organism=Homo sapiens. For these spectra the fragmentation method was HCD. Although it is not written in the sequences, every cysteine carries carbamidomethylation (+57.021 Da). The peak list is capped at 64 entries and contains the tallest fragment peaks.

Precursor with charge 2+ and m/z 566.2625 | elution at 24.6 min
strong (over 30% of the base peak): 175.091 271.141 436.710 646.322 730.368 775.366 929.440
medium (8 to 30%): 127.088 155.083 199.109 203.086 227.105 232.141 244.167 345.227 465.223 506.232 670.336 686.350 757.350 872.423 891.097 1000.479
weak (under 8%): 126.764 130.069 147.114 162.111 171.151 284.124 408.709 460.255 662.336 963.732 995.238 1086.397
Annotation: 232.14 is y2, 345.23 is y3, 460.26 is y4, 646.32 is y6, 775.37 is y7, 872.42 is y8, 436.71 is y8++, 929.44 is y9, 465.22 is y9++, 1000.48 is y10, 203.09 is b2, 757.35 is y7-H2O, 175.09 is a2, 127.09 is internal-GP-CO, 155.08 is internal-GP, 199.11 is internal-PE-CO, 227.11 is internal-PE, 284.12 is internal-GPE
Sequence: MAGPEGEDLGR (99%)
Mods: none
Formula: C45H74N14O18S
Matched intensity: 74%
From protein: AP-5 complex subunit beta-1 (AP5B1, Q2VPB7)
Position in protein: 24-34
Protein's organism: Homo sapiens